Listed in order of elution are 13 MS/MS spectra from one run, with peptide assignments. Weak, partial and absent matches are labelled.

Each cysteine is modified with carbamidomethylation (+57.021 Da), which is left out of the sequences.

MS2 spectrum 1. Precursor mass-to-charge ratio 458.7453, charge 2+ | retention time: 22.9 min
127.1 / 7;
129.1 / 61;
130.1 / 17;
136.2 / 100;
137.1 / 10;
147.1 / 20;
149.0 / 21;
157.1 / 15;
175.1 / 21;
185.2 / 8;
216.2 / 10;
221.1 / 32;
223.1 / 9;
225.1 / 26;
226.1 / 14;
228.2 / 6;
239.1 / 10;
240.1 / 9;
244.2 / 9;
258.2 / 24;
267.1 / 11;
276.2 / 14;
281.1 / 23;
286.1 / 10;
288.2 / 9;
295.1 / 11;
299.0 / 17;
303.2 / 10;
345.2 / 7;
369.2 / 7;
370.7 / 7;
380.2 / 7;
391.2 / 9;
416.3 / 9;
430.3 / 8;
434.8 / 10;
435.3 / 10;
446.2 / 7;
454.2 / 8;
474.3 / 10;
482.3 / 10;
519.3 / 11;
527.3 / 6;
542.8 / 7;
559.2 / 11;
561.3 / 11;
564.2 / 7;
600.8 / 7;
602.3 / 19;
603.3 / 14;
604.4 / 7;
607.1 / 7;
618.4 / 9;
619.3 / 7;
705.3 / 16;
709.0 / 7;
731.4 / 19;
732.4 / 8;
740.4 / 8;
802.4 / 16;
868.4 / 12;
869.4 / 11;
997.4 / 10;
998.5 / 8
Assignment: unknown

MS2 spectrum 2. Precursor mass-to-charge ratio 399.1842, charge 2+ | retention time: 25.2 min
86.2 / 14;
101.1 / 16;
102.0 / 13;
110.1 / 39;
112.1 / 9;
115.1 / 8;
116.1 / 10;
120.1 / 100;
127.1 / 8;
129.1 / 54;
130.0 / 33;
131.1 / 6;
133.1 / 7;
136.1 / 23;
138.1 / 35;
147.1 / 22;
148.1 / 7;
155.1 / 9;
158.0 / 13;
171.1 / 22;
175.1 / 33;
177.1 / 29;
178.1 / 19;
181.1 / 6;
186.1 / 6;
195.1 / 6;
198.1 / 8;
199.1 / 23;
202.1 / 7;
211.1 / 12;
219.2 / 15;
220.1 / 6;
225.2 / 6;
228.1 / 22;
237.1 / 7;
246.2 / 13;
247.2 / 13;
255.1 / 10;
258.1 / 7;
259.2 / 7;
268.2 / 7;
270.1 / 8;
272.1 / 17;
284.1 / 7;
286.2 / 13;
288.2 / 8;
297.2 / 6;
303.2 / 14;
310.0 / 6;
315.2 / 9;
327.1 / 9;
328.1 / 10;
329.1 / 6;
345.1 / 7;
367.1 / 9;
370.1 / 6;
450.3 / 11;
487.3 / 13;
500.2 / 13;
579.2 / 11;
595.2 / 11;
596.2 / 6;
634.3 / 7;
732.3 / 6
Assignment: AM(+15.99)EFGAR
Certainty: probable
Modified residues: oxidation on M2 | Chemical formula: C33H52N10O11S | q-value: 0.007
Fragment ions:
120.1  imm(F)
175.1  y1
228.1  y2-H2O
219.2  b2
303.2  y3
246.2  y2
158.0  y1-NH3
286.2  y3-NH3
450.3  y4
579.2  y5

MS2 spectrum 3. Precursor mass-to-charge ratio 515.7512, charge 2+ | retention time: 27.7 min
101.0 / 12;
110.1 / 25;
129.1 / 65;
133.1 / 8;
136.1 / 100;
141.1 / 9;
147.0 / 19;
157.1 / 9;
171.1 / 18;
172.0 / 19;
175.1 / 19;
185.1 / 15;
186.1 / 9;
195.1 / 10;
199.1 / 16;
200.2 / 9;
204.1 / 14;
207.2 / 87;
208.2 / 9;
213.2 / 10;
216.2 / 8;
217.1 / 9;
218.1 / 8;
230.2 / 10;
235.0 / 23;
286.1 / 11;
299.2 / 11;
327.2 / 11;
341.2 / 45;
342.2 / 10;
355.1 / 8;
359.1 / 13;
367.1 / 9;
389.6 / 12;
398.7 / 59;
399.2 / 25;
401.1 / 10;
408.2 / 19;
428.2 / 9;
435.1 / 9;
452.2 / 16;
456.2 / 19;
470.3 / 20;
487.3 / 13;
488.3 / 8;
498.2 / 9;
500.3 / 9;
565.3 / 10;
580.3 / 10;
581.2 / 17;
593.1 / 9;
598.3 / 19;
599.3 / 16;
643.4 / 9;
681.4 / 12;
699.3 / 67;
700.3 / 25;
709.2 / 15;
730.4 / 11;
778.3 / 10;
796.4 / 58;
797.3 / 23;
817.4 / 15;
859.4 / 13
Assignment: not identified

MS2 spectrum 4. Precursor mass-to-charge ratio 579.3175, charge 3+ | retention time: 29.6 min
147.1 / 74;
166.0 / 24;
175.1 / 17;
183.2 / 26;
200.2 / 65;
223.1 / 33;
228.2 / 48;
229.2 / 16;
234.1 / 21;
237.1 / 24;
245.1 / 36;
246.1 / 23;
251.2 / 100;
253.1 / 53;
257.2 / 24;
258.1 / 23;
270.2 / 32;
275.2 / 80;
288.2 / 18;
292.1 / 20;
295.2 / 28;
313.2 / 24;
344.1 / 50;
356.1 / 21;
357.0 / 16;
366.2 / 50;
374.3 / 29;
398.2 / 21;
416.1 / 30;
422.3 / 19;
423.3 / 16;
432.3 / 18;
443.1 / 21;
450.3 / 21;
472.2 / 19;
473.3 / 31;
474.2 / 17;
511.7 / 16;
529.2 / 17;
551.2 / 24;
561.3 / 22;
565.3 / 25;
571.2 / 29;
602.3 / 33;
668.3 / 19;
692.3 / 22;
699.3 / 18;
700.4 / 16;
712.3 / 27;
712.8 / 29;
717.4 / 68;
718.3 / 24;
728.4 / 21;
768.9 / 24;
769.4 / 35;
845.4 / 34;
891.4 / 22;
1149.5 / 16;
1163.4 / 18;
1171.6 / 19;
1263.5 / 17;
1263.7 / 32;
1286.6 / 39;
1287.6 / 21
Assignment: unknown

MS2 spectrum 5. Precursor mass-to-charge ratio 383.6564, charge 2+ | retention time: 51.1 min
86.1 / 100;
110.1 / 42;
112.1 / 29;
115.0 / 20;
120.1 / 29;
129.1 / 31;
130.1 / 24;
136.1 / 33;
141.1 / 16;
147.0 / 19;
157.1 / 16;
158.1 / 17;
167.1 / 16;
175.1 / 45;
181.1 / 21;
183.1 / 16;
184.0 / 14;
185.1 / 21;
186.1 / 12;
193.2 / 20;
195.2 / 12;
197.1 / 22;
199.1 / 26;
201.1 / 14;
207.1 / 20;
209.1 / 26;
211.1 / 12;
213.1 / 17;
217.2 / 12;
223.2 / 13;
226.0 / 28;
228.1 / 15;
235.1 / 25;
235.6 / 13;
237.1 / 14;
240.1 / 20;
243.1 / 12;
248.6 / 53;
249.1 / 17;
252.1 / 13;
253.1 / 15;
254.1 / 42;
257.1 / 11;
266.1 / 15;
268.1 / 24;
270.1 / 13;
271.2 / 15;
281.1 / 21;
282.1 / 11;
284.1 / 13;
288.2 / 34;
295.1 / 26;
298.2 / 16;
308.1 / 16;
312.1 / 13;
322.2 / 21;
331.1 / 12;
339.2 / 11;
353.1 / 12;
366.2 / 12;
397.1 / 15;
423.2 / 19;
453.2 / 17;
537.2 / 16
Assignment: unidentified

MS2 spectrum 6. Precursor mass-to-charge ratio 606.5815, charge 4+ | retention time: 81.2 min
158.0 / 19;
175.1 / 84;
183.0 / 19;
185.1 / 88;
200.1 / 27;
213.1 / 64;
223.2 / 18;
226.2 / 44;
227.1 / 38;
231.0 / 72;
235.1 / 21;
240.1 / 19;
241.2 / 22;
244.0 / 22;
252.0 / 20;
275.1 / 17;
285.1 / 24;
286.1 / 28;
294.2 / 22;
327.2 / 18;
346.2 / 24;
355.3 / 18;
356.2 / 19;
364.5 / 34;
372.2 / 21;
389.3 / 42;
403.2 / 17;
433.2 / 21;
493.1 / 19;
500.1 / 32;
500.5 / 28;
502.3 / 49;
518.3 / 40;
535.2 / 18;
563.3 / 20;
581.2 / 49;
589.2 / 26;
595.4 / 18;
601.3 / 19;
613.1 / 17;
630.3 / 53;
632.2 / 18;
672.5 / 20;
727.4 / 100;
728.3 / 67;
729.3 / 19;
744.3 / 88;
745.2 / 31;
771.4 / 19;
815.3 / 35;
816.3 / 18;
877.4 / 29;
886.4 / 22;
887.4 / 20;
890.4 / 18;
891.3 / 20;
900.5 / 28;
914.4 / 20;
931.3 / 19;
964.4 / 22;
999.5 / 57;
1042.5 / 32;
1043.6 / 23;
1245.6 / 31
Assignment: none found

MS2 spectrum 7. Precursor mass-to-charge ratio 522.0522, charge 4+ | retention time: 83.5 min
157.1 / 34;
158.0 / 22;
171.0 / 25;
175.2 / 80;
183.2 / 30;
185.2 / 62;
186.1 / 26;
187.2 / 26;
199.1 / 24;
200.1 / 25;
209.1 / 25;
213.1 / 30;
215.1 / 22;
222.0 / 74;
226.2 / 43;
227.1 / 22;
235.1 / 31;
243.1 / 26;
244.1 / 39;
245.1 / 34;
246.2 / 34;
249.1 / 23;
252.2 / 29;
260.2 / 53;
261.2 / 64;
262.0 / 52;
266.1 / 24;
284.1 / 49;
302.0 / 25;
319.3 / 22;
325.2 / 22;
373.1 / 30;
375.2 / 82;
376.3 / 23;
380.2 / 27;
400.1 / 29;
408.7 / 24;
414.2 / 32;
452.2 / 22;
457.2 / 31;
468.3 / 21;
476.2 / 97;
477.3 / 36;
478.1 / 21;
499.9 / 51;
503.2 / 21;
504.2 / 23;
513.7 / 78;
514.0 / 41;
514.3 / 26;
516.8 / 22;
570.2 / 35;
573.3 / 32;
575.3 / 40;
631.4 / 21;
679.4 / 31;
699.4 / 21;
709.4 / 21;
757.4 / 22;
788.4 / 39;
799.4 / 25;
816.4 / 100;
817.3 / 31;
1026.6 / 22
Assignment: LVVRPNHPLLQENVTLSR
Certainty: confident
Modified residues: none | Chemical formula: C92H157N29O26 | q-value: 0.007
Fragment ions:
816.4  b7
476.2  y4
375.2  y3
175.2  y1
513.7  b9^2
185.2  a2
284.1  a3
575.3  y5
477.3  y4 M+1
570.2  b10^2
157.1  y1-H2O
817.3  b7 M+1
679.4  b6
457.2  b8^2
213.1  b2
799.4  b7-NH3
408.7  b7^2
376.3  y3 M+1
1026.6  b9
468.3  b4
699.4  b12^2

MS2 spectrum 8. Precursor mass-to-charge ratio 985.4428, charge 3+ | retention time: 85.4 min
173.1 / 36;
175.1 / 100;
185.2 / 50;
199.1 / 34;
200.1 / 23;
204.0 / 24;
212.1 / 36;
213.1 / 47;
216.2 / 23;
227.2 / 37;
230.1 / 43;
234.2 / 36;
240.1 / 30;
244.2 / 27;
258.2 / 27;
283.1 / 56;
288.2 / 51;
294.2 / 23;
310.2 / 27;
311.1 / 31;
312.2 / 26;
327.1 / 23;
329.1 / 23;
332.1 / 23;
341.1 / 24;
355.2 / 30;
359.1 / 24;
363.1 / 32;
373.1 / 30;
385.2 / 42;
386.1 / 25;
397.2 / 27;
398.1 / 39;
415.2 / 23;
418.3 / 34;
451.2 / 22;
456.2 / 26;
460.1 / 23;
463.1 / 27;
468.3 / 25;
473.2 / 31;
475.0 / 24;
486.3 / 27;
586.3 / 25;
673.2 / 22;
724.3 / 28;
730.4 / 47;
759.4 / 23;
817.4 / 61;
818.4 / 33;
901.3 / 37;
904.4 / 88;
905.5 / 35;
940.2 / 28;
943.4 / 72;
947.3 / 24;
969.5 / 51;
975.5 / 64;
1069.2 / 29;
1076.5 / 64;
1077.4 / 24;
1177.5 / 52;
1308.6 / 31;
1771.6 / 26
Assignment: unassigned

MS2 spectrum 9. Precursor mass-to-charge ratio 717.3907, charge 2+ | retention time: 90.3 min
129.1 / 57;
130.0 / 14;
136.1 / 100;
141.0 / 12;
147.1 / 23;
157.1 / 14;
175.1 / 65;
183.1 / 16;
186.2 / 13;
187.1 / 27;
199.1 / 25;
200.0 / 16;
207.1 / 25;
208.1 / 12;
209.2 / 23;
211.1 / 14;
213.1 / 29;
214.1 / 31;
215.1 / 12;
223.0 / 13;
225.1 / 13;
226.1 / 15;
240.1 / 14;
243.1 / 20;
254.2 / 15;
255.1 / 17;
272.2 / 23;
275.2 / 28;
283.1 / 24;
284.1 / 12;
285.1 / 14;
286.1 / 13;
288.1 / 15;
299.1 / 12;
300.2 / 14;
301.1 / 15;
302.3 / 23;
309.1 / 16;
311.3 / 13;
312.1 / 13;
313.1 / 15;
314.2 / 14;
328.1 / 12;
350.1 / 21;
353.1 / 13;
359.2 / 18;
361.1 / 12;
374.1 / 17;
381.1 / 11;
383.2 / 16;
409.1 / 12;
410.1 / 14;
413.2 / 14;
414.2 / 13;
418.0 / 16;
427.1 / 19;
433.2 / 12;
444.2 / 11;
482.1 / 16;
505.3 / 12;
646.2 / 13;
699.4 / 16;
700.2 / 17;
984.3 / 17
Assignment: none found

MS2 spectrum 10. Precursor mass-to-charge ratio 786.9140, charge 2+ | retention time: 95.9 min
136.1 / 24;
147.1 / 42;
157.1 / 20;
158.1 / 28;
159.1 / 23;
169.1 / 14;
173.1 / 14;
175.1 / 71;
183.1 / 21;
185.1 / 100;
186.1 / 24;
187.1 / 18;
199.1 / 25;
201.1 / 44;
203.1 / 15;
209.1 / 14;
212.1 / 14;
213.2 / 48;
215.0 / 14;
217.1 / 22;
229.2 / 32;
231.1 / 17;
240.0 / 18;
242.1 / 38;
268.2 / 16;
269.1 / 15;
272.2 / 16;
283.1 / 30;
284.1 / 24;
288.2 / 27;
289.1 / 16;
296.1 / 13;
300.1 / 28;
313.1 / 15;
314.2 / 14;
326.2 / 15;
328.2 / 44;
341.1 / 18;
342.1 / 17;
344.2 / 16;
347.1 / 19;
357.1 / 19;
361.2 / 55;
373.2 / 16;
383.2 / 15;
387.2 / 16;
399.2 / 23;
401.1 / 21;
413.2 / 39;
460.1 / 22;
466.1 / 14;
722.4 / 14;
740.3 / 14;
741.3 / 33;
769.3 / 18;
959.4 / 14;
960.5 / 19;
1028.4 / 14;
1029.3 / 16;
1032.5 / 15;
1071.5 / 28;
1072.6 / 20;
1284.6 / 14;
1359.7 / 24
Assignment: EALQVDSLTAIQER
Certainty: unlikely
Fragment ions:
175.1  y1
201.1  b2
158.1  y1-NH3
183.1  b2-H2O
157.1  y1-H2O
1032.5  y9
722.4  y13^2
1028.4  b10
173.1  a2
296.1  b3-H2O

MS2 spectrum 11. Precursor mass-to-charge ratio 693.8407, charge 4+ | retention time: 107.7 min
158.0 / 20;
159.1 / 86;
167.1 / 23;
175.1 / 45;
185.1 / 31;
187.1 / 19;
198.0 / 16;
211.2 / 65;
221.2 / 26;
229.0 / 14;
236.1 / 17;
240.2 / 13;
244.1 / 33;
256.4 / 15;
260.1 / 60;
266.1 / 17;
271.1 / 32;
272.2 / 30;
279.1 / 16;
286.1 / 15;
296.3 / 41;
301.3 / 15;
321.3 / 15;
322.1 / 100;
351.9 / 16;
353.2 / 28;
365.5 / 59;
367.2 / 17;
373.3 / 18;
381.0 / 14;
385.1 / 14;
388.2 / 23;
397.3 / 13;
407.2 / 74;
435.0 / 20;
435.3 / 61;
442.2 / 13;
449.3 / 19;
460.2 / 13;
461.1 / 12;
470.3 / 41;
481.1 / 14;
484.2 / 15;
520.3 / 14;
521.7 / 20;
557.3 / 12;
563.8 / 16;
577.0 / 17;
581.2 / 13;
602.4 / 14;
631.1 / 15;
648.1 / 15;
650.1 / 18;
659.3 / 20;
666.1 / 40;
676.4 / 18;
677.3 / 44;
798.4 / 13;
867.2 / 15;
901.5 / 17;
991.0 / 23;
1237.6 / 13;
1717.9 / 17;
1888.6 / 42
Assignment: not identified

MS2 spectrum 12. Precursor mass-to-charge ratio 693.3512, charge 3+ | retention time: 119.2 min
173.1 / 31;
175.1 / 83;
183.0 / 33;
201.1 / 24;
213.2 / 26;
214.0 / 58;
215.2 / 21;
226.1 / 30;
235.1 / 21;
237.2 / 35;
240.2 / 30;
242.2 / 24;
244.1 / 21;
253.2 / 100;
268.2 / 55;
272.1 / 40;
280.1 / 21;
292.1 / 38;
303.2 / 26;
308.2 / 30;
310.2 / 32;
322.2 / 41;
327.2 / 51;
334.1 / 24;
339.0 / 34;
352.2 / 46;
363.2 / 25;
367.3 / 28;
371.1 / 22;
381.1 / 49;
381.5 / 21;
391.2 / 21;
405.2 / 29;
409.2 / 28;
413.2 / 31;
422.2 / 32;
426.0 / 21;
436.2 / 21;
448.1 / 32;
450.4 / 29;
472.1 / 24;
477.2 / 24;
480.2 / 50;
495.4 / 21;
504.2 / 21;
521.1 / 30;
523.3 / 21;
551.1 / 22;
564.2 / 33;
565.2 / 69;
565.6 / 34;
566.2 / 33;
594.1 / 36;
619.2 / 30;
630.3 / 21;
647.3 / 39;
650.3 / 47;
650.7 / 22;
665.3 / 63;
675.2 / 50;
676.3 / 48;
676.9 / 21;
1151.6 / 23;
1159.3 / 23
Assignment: no confident match

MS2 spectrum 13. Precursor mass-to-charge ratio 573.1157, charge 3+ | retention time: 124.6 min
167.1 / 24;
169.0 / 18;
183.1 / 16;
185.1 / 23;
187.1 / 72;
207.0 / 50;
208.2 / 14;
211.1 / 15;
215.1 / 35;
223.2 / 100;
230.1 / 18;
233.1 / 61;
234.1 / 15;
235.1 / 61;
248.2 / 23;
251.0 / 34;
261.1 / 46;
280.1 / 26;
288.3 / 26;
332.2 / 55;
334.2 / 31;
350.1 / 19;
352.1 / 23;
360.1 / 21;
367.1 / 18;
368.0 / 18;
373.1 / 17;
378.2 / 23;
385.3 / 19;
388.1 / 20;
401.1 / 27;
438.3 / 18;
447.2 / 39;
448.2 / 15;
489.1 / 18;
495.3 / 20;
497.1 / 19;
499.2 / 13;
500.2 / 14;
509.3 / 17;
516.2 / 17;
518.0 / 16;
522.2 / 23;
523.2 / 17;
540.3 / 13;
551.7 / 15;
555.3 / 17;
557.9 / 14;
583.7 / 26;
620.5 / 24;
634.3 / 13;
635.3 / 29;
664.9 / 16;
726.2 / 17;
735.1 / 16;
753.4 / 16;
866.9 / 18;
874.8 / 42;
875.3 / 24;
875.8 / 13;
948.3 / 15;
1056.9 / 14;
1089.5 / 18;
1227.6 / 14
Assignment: unidentified

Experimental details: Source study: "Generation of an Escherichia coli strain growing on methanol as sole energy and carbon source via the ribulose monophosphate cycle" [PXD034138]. organism=Escherichia coli. The study compares the proteome of an ancestral methanol-dependent Escherichia coli strain (BW25113 ΔfrmA ΔtpiA expressing mdh, hps and phi) grown on methanol plus pyruvate with that of an evolved synthetic methylotroph grown on methanol alone. Five biological replicate cultures per strain were harvested at mid-exponential phase and analysed by label-free proteomics. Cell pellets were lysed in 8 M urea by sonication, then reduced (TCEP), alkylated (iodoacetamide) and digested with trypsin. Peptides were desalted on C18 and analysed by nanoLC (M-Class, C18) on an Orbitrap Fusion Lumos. Conditions of this sample: material: cells. The proteins were cleaved with trypsin. For these measurements the instrument was Orbitrap Fusion Lumos. The fragment scans are low resolution (about ±0.5 m/z).